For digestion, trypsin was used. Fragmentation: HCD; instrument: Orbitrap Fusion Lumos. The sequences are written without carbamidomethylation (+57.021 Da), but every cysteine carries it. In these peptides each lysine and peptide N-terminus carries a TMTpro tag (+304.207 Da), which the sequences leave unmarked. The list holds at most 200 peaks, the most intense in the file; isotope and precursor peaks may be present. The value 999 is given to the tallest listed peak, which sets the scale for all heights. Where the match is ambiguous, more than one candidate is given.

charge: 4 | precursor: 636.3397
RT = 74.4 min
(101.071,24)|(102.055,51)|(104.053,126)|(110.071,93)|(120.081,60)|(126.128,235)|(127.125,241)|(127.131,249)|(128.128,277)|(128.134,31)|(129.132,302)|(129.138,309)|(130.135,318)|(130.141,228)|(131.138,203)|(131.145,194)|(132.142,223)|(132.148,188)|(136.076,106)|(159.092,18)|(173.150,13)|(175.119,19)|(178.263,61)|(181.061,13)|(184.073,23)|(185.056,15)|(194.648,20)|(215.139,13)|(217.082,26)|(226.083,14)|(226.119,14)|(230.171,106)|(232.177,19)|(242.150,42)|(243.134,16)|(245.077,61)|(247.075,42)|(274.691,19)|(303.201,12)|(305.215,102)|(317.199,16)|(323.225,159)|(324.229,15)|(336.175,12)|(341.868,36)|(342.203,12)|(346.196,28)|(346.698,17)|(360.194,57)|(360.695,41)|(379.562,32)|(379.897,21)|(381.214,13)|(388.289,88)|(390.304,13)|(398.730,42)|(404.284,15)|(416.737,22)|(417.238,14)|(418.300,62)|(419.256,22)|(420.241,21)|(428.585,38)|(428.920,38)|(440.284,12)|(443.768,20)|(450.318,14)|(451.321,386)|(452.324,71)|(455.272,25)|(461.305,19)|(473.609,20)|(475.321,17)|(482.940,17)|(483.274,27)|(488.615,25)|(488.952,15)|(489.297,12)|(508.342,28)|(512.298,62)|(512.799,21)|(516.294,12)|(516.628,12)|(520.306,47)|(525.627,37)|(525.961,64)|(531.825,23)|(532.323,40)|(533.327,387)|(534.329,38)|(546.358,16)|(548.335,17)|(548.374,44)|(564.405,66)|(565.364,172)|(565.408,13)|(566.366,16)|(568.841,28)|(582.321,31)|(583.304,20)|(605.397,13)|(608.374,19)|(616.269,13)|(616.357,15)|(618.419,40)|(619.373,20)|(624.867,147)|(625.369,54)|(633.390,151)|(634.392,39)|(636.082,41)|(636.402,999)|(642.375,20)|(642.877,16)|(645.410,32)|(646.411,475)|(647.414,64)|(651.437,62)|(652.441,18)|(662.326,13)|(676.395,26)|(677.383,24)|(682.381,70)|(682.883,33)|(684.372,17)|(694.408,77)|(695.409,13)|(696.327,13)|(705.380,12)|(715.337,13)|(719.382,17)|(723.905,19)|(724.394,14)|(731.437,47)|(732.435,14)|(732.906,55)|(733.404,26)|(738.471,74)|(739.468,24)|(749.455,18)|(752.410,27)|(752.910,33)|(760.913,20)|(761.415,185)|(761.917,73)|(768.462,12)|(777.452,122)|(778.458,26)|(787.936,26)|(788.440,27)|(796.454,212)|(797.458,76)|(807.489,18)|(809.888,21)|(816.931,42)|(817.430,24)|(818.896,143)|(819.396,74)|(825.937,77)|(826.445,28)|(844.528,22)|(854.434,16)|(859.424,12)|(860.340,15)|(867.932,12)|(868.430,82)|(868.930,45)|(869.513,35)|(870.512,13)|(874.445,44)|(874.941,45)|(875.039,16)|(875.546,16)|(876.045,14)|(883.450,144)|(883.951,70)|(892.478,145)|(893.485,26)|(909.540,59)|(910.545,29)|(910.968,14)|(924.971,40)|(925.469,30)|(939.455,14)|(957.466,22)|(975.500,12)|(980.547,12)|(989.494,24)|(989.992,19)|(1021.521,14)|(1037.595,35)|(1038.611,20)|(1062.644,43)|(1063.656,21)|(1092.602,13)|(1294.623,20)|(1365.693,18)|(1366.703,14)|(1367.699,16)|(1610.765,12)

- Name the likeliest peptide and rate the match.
  LDLMDEGTDARDVLENK
Estimated probability: 99%

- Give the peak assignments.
  451.32 y(1) | 565.36 y(2) | 694.41 y(3) | 807.49 y(4) | 624.87 y(8)^2+ | 682.38 y(9)^2+ | 732.91 y(10)^2+ | 761.42 y(11)^2+ | 825.94 y(12)^2+ | 883.45 y(13)^2+ | 418.30 b(1) | 533.33 b(2) | 646.41 b(3) | 777.45 b(4) | 892.48 b(5) | 1021.52 b(6) | 1294.62 b(9) | 818.90 b(12)^2+ | 868.43 b(13)^2+ | 924.97 b(14)^2+ | 989.49 b(15)^2+ | 548.34 y(2)-NH3 | 676.40 y(3)-H2O | 677.38 y(3)-NH3 | 616.36 y(8)-NH3^2+ | 723.91 y(10)-H2O^2+ | 724.39 y(10)-NH3^2+ | 752.41 y(11)-H2O^2+ | 816.93 y(12)-H2O^2+ | 874.45 y(13)-H2O^2+ | 809.89 b(12)-H2O^2+ | 859.42 b(13)-H2O^2+ | 390.30 a(1) | 618.42 a(3) | 749.46 a(4) | 215.14 LE-CO internal | 217.08 TD internal | 243.13 LE internal | 245.08 DE internal | 247.08 MD internal | 342.20 VLE internal | 102.06 immonium E | 104.05 immonium M | 305.22 tag ion | 126.13 reporter | 127.13 reporter | 127.13 reporter | 128.13 reporter | 128.13 reporter | 129.13 reporter | 129.14 reporter | 130.14 reporter | 130.14 reporter | 131.14 reporter | 131.15 reporter | 132.14 reporter | 132.15 reporter | 452.32 y(1) iso1 | 534.33 b(2) iso1 | 566.37 y(2) iso1 | 625.37 y(8)^2+ iso1 | 647.41 b(3) iso1 | 682.88 y(9)^2+ iso1 | 695.41 y(3) iso1 | 733.40 y(10)^2+ iso1 | 752.91 y(11)-H2O^2+ iso1 | 761.92 y(11)^2+ iso1 | 778.46 b(4) iso1 | 817.43 y(12)-H2O^2+ iso1 | 819.40 b(12)^2+ iso1 | 826.45 y(12)^2+ iso1 | 868.93 b(13)^2+ iso1 | 874.94 y(13)-H2O^2+ iso1 | 883.95 y(13)^2+ iso1 | 893.49 b(5) iso1 | 925.47 b(14)^2+ iso1 | 989.99 b(15)^2+ iso1

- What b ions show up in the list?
  b1, b2, b3, b4, b5, b6, b9, b12, b13, b14 and b15.

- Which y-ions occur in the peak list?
  y1, y2, y3, y4, y8, y9, y10, y11, y12 and y13.

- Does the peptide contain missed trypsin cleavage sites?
  It contains 1, located after R11.